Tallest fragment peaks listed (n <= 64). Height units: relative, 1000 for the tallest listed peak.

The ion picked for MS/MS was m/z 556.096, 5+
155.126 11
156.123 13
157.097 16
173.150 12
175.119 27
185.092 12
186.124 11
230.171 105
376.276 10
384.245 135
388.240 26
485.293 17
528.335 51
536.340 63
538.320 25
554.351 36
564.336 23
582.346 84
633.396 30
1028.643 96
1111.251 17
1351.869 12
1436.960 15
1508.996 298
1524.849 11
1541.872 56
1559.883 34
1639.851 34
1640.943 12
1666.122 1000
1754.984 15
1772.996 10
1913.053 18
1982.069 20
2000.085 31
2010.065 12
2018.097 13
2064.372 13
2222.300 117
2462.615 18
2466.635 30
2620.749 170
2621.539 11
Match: (tmt)-PGPTPSGTNVGSSGRS(ph)PSK(tmt)AVAAR (prob. 40%); (tmt)-PGPTPS(ph)GTNVGSSGRSPSK(tmt)AVAAR (prob. 20%); (tmt)-PGPTPSGTNVGS(ph)SGRSPSK(tmt)AVAAR (prob. 10%); (tmt)-PGPTPSGTNVGSS(ph)GRSPSK(tmt)AVAAR (prob. 5%)
The doubt is over which residue is modified.
Neutral mass: 2775.444 Da
Labelled peaks for the leading candidate:
175.119 → y1
230.171 → cleaved tag
384.245 → b2
554.351 → a4
564.336 → b4-H2O
582.346 → b4
1028.643 → y8
1541.872 → y14-H3PO4
1639.851 → y14
1640.943 → y15-H3PO4
1754.984 → y16-H3PO4
1913.053 → y18-H3PO4
2000.085 → y19-H3PO4

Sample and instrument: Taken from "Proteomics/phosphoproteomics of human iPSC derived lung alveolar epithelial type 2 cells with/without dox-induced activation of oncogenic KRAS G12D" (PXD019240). The sample was taken from Homo sapiens. Proteolytic enzyme: trypsin. Tandem mass spectra were obtained on Q Exactive HF-X. Charge deconvolution was applied to those fragments whose charge was readable.